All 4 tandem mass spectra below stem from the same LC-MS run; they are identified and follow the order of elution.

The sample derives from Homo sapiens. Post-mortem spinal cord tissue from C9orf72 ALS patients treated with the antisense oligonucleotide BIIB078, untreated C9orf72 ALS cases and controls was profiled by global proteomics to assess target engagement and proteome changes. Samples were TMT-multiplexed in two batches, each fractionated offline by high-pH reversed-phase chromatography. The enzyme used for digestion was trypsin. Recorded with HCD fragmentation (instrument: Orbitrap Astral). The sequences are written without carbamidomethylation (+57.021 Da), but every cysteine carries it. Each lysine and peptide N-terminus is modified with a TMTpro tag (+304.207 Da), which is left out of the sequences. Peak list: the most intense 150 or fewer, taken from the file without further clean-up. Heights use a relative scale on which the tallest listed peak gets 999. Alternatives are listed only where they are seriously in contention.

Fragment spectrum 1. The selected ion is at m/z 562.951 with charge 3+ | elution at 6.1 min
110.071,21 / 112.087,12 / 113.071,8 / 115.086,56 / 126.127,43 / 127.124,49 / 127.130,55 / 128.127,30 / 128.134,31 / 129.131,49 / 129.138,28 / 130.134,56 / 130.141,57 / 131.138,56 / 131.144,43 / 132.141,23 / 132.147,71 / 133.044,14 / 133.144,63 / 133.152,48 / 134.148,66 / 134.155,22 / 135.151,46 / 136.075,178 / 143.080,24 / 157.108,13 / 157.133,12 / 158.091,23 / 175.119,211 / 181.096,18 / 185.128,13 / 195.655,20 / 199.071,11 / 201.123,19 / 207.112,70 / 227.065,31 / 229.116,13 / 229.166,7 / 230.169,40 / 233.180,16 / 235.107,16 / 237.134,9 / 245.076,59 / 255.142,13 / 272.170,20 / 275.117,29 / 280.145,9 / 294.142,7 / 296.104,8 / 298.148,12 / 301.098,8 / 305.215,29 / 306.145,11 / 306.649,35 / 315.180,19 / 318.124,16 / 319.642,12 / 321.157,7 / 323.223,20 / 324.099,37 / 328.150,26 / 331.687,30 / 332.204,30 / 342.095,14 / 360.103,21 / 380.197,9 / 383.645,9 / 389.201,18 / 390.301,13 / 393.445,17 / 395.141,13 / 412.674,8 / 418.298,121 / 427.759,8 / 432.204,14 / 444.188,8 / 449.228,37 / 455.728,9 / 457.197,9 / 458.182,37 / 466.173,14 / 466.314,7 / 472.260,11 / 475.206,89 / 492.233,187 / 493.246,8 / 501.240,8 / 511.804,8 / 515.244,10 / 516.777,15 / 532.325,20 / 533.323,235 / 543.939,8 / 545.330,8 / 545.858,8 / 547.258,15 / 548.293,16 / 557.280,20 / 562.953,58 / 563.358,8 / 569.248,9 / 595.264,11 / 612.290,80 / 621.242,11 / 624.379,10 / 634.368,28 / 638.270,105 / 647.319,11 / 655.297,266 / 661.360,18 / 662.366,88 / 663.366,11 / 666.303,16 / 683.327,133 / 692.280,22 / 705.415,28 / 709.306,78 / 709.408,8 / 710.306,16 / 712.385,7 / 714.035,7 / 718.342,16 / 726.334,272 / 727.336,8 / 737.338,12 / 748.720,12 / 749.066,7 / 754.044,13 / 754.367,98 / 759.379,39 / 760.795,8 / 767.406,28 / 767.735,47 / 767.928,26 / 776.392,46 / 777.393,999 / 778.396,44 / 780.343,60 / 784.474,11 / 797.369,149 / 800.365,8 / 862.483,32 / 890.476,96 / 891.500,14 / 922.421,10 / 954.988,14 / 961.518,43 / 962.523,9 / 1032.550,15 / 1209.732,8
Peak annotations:
y_1 +R: 175.12
y_2 +R(+0.98): 332.20
y_3 +C: 492.23
y_4 +Y: 655.30
y_4(2+): 328.15
y_5 +A: 726.33
y_6 +A: 797.37
y_7(2+) +L: 455.73
b_1 +L: 418.30
b_2 +D: 533.32
b_3 +E: 662.37
b_4 +D: 777.39
b_5 +L: 890.48
b_6 +A: 961.52
b_7 +A: 1032.55
y_1-H2O: 157.11
y_1-NH3: 158.09
y_2-NH3: 315.18
y_3-NH3: 475.21
y_4-NH3: 638.27
y_4-NH3(2+): 319.64
y_5-NH3: 709.31
y_6-NH3: 780.34
y_9-NH3(2+): 569.25
b_4-H2O: 759.38
a_1: 390.30
a_3: 634.37
a_5: 862.48
prec-NH3(3+): 557.28
prec(3+): 562.95
internal AA-CO: 115.09
internal AA: 143.08
internal LA-CO: 157.13
internal LA: 185.13
internal DL-CO: 201.12
internal AY-CO: 207.11
internal DE-H2O: 227.07
internal DL: 229.12
internal AY: 235.11
internal DE: 245.08
internal YC-CO: 296.10
internal AAY: 306.15
internal CR(+0.98): 318.12
internal YC: 324.10
internal DED-H2O: 342.10
internal DED: 360.10
internal AAYC: 466.17
R-NH3 immonium: 112.09
C(cam) immonium: 133.04
Y immonium: 136.08
tag ion: 305.22
reporter ion: 126.13
reporter ion: 127.12
reporter ion: 127.13
reporter ion: 128.13
reporter ion: 128.13
reporter ion: 129.13
reporter ion: 129.14
reporter ion: 130.13
reporter ion: 130.14
reporter ion: 131.14
reporter ion: 131.14
reporter ion: 132.14
reporter ion: 132.15
reporter ion: 133.14
reporter ion: 133.15
reporter ion: 134.15
reporter ion: 134.16
reporter ion: 135.15
b_3 isotope: 663.37
y_5-NH3 isotope: 710.31
y_5 isotope: 727.34
b_4 isotope: 778.40
b_6 isotope: 962.52
Plausible peptides: {"LDEDLAAYCR(+0.98)R": "90%"}
Backbone bonds with an ion: 10 of 10

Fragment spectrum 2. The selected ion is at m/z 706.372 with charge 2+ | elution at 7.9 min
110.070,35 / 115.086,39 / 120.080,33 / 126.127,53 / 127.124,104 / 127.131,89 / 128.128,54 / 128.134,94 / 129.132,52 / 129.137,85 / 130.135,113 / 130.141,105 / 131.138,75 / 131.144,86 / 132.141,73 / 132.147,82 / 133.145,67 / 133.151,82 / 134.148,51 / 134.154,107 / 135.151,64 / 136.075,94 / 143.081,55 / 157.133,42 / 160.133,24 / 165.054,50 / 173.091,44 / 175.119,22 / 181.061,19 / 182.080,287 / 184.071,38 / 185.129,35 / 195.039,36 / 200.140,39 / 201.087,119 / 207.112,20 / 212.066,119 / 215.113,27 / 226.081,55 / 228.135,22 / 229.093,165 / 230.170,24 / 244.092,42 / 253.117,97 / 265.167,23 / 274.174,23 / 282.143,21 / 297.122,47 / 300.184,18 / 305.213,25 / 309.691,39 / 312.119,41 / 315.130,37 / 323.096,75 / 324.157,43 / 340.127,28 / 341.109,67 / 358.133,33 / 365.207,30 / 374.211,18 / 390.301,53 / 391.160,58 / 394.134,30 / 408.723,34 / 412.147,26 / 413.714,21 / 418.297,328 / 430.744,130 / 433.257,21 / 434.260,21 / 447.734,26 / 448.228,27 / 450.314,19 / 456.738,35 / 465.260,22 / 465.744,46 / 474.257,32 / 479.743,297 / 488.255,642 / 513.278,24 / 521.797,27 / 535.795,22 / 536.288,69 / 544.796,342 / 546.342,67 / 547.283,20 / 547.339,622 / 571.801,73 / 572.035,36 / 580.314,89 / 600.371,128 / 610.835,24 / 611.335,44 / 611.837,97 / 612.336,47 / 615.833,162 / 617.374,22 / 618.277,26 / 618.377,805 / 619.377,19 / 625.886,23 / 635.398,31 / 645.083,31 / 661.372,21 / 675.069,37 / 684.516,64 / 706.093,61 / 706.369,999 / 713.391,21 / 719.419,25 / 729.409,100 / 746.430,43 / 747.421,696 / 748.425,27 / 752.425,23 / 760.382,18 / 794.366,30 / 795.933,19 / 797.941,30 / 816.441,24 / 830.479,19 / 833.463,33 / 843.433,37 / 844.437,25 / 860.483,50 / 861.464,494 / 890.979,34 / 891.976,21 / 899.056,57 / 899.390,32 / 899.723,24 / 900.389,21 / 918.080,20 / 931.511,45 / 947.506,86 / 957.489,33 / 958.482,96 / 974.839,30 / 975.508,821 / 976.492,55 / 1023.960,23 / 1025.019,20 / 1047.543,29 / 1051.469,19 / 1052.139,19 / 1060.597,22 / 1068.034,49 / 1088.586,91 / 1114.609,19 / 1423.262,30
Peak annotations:
y_1 +Y: 182.08
y_2 +A: 253.12
y_3 +A: 324.16
y_7: 794.37
b_1 +L: 418.30
b_2 +E: 547.34
b_3 +A: 618.38
b_4 +E: 747.42
b_5 +N: 861.46
b_6 +N: 975.51
b_7 +L: 1088.59
b_3-H2O: 600.37
b_4-H2O: 729.41
b_6-H2O: 957.49
b_6-NH3: 958.48
a_1: 390.30
a_4: 719.42
a_5: 833.46
a_6: 947.51
a_7: 1060.60
prec(2+): 706.37
internal AA-CO: 115.09
internal AA: 143.08
internal LA-CO: 157.13
internal EA-CO: 173.09
internal LA: 185.13
internal NL-CO: 200.14
internal EA: 201.09
internal EN-H2O: 226.08
internal NL: 228.14
internal NN: 229.09
internal EN: 244.09
internal AEN: 315.13
internal ENN-H2O: 340.13
internal ENN: 358.13
Y immonium: 136.08
tag ion: 305.21
reporter ion: 126.13
reporter ion: 127.12
reporter ion: 127.13
reporter ion: 128.13
reporter ion: 128.13
reporter ion: 129.13
reporter ion: 129.14
reporter ion: 130.14
reporter ion: 130.14
reporter ion: 131.14
reporter ion: 131.14
reporter ion: 132.14
reporter ion: 132.15
reporter ion: 133.15
reporter ion: 133.15
reporter ion: 134.15
reporter ion: 134.15
reporter ion: 135.15
b_3 isotope: 619.38
b_4 isotope: 748.43
Plausible peptides: {"LEAENNLAAY": "99%"}
Backbone bonds with an ion: 9 of 9

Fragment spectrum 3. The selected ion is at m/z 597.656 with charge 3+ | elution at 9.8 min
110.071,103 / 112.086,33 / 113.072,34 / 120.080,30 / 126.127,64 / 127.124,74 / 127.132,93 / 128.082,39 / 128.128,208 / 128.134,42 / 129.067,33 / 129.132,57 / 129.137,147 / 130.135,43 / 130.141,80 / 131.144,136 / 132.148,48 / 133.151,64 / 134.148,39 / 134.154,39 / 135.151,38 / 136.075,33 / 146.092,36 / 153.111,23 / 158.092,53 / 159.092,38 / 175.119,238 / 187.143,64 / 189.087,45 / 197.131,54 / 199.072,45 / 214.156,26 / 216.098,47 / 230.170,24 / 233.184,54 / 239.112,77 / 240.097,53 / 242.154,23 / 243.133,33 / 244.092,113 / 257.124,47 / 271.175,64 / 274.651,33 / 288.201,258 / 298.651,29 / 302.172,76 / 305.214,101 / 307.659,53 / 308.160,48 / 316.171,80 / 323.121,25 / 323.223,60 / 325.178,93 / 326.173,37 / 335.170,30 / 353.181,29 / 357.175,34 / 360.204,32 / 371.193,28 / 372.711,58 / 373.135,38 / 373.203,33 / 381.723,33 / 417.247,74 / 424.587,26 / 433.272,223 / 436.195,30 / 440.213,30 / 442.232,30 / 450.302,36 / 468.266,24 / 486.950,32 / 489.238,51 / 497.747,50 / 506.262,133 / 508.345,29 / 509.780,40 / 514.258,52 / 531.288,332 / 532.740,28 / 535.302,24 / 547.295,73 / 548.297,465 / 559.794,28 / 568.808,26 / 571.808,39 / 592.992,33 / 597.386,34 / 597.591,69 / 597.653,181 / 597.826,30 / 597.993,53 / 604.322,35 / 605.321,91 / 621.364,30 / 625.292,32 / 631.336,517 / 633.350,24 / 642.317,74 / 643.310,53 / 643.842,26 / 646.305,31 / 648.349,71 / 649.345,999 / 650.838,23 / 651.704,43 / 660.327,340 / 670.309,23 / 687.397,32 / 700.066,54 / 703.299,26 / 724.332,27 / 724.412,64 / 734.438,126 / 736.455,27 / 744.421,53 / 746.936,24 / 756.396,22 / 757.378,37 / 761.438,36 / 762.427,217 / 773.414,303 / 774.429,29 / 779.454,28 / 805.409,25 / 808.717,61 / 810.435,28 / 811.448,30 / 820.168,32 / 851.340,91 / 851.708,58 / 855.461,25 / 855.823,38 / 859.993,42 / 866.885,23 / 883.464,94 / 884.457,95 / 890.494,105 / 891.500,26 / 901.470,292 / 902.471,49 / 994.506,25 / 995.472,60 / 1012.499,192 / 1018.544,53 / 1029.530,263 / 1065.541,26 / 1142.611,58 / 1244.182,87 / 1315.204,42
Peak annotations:
y_1 +R: 175.12
y_2 +L: 288.20
y_3 +E: 417.25
y_4 +N: 531.29
y_5 +E: 660.33
y_6 +L: 773.41
y_7 +Q: 901.47
y_8 +Q: 1029.53
y_9 +I: 1142.61
y_9(2+): 571.81
b_1 +Q: 433.27
b_2 +D: 548.30
b_3 +T: 649.35
b_4 +I: 762.43
b_5 +Q: 890.49
b_6 +Q: 1018.54
y_1-NH3: 158.09
y_2-NH3: 271.18
y_4-NH3: 514.26
y_5-H2O: 642.32
y_5-NH3: 643.31
y_7-H2O: 883.46
y_7-H2O(2+): 442.23
y_8-NH3: 1012.50
y_8-H2O(2+): 506.26
b_3-H2O: 631.34
b_4-H2O: 744.42
a_4: 734.44
prec(3+): 597.65
internal EN-CO: 216.10
internal LE: 243.13
internal EN: 244.09
internal QQ: 257.12
internal QLE-H2O: 353.18
internal LEN: 357.18
internal QLE: 371.19
internal ENE: 373.14
R-NH3 immonium: 112.09
tag ion: 305.21
reporter ion: 126.13
reporter ion: 127.12
reporter ion: 127.13
reporter ion: 128.13
reporter ion: 128.13
reporter ion: 129.13
reporter ion: 129.14
reporter ion: 130.14
reporter ion: 130.14
reporter ion: 131.14
reporter ion: 132.15
reporter ion: 133.15
reporter ion: 134.15
reporter ion: 134.15
reporter ion: 135.15
prec(3+) isotope: 597.99
b_5 isotope: 891.50
y_7 isotope: 902.47
Plausible peptides: {"QDTIQQLENELR": "99%"}
Backbone bonds with an ion: 11 of 11

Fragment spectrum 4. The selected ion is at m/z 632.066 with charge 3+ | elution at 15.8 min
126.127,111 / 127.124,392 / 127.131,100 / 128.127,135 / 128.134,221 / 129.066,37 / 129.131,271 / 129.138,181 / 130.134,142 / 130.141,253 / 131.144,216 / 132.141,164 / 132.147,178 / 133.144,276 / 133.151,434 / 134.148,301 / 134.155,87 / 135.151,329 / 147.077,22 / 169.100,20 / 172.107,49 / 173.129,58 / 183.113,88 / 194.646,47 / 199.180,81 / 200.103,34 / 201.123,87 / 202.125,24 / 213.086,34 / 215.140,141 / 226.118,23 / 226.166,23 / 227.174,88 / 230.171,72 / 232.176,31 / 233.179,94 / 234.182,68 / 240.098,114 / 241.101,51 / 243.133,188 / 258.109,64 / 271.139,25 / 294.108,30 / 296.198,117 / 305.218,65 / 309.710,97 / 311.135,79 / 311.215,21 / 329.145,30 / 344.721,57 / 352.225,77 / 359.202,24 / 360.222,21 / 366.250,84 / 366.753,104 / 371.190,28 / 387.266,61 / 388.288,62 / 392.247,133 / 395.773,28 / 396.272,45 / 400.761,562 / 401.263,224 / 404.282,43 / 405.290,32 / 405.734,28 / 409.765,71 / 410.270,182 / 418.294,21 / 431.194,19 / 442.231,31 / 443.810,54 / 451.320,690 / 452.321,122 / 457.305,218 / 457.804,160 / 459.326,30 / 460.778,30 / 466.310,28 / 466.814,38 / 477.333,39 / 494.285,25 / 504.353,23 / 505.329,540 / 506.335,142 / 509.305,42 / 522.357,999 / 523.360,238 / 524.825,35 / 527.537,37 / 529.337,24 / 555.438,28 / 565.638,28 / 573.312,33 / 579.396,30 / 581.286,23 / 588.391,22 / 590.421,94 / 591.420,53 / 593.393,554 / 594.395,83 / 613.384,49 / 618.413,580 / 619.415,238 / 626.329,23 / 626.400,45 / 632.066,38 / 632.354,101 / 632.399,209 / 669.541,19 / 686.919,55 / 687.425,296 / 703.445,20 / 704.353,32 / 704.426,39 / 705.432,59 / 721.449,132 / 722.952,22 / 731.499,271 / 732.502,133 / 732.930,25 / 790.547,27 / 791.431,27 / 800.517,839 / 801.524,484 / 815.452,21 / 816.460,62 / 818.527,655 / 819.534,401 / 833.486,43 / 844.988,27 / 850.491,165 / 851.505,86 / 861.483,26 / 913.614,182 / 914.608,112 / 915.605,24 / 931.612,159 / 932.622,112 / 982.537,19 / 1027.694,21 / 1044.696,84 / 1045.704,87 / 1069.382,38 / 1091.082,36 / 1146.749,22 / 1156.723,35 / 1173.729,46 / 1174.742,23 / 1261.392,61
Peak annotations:
y_1 +K: 451.32
y_1(2+): 226.17
y_2 +A: 522.36
y_3 +A: 593.39
y_4 +Q: 721.45
y_5 +E: 850.49
b_1 +S: 392.25
b_2 +I: 505.33
b_3 +I: 618.41
b_4 +L: 731.50
b_5 +S: 818.53
b_6 +I: 931.61
b_7 +L: 1044.70
b_8 +E: 1173.73
y_4-H2O: 703.45
y_4-NH3: 704.43
y_10-NH3(2+): 686.92
b_5-H2O: 800.52
b_6-H2O: 913.61
a_2: 477.33
a_3: 590.42
prec(3+): 632.07
internal QA-CO: 172.11
internal LS-CO: 173.13
internal LS-H2O: 183.11
internal II-CO: 199.18
internal QA: 200.10
internal LS: 201.12
internal LE-CO: 215.14
internal II: 227.17
internal EQ-H2O: 240.10
internal LE: 243.13
internal EQ: 258.11
internal QAA: 271.14
internal EQA-H2O: 311.14
internal EQA: 329.15
internal LEQ: 371.19
internal LEQA: 442.23
reporter ion: 126.13
reporter ion: 127.12
reporter ion: 127.13
reporter ion: 128.13
reporter ion: 128.13
reporter ion: 129.13
reporter ion: 129.14
reporter ion: 130.13
reporter ion: 130.14
reporter ion: 131.14
reporter ion: 132.14
reporter ion: 132.15
reporter ion: 133.14
reporter ion: 133.15
reporter ion: 134.15
reporter ion: 134.16
reporter ion: 135.15
internal LS isotope: 202.13
y_1 isotope: 452.32
b_2 isotope: 506.34
y_2 isotope: 523.36
a_3 isotope: 591.42
y_3 isotope: 594.40
b_3 isotope: 619.42
b_4 isotope: 732.50
b_5-H2O isotope: 801.52
b_5 isotope: 819.53
b_6 isotope: 932.62
b_7 isotope: 1045.70
b_8 isotope: 1174.74
Plausible peptides: {"SIILSILEQAAK": "99%"}
Backbone bonds with an ion: 11 of 11